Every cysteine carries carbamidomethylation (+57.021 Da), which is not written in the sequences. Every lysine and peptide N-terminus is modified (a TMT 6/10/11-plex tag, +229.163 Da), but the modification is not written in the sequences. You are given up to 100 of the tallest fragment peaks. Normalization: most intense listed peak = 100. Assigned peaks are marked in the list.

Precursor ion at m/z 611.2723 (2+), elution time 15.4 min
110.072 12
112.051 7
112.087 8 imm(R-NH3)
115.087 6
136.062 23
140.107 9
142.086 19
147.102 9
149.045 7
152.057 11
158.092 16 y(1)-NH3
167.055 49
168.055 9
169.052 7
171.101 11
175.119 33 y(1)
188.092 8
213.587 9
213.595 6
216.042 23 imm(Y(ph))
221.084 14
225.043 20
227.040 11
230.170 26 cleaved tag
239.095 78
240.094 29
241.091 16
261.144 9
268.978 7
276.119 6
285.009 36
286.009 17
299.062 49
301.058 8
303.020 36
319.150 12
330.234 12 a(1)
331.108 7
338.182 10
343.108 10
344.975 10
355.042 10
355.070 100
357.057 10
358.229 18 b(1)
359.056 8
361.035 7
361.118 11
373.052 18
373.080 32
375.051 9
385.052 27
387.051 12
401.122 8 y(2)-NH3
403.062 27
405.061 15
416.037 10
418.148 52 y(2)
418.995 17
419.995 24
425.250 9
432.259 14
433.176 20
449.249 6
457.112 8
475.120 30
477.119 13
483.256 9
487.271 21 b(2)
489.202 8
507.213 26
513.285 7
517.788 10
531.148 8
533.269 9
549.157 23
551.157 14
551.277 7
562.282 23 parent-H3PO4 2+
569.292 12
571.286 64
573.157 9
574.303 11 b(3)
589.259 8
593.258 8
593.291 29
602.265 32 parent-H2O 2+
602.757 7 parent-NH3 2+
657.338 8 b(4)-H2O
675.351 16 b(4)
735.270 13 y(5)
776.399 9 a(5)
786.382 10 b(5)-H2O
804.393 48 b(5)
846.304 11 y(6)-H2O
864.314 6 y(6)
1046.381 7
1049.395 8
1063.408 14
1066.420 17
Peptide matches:
* QESTEY[+79.9663]R | 0.99
Modifications: phosphorylation on Y6 | Precursor mass error: +1.9 ppm | Share of listed intensity explained: 24% | Backbone bonds with an ion: 6 of 6 | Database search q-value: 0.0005 | Measured neutral mass: 1220.530 Da | Order taken from the database: none

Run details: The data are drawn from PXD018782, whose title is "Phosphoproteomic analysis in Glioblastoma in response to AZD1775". Organism(s): Homo sapiens. Sample details: strain: patient-derived xenograft line GBM84; material: glioblastoma xenograft tumour tissue; health: glioblastoma; method: TMT10plex labelling. The proteins had been digested by trypsin. How were the ions fragmented? By HCD.